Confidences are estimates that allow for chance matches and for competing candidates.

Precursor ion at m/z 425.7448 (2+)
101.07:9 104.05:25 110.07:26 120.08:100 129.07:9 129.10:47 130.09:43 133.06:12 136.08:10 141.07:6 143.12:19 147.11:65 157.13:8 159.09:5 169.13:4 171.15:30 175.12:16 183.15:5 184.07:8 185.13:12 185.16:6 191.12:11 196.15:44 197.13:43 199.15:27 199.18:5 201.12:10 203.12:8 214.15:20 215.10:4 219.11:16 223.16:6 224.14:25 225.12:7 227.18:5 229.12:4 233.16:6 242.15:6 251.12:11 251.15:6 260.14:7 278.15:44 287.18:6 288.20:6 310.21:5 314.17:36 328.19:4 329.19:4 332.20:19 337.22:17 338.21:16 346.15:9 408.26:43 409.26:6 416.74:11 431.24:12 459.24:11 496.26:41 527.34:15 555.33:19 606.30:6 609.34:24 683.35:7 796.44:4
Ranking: {"QLLAFMK": "high"}
Modifications: none
Precursor mass error: -3.8 ppm
Explained intensity: 59%
Bonds covered: 4 of 6
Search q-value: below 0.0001
Species: Neurospora crassa
Residues whose order the peaks leave open: Q1-L2, A4-F5
Peak assignments:
147.11,y1 +K
278.15,y2 +M
496.26,y4 +AF
609.34,y5 +L
242.15,b2 +QL
129.10,y1-H2O
130.09,y1-NH3
260.14,y2-H2O
224.14,b2-H2O
225.12,b2-NH3
337.22,b3-H2O
338.21,b3-NH3
408.26,b4-H2O
555.33,b5-H2O
101.07,a1
214.15,a2
416.74,p-H2O 2+
157.13,internal LA-CO
185.13,internal LA
191.12,internal AF-CO
199.18,internal LL-CO
219.11,internal AF
227.18,internal LL
332.20,internal LAF
104.05,Imm-M
120.08,Imm-F

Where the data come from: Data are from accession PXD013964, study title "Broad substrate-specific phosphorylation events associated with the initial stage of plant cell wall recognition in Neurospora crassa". Species sampled: Neurospora crassa. The protease used was trypsin. Instrument = Q Exactive.